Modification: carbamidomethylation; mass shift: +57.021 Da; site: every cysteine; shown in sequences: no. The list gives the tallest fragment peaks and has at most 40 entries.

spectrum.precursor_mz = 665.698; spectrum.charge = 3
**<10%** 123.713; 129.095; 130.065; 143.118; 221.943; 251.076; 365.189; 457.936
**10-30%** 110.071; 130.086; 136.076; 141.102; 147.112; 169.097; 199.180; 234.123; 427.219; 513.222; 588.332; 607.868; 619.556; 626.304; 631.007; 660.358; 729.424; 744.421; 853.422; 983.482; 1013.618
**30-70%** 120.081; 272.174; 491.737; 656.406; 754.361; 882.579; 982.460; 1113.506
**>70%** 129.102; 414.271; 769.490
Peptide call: NFNHLQVEMILNKPGLK, 0.99
Molecular formula: C90H147N25O24S | Bonds covered: 10 of 16 | Source protein: Aldo-keto reductase family 1 member B1 (AKR1B1, P15121) | Protein positions: 161-177 | Taxon: Homo sapiens | Residues whose order the peaks leave open: N1-H4, N12-K13, P14-L16
Ions assigned:
| m/z | ion |
|---|---|
| 110.071 | Imm-H |
| 120.081 | Imm-F |
| 129.102 | y1-H2O |
| 130.086 | y1-NH3 |
| 147.112 | y1 |
| 234.123 | a2 |
| 365.189 | int(NHL) |
| 414.271 | y4 |
| 427.219 | b7²⁺ |
| 491.737 | b8²⁺ |
| 513.222 | b4 |
| 626.304 | b5 |
| 656.406 | y6 |
| 754.361 | b6 |
| 769.490 | y7 |
| 853.422 | b7 |
| 882.579 | y8 |
| 982.460 | b8 |
| 1013.618 | y9 |
| 1113.506 | b9 |

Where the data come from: The sample material stems from Homo sapiens. For these spectra the fragmentation method was HCD.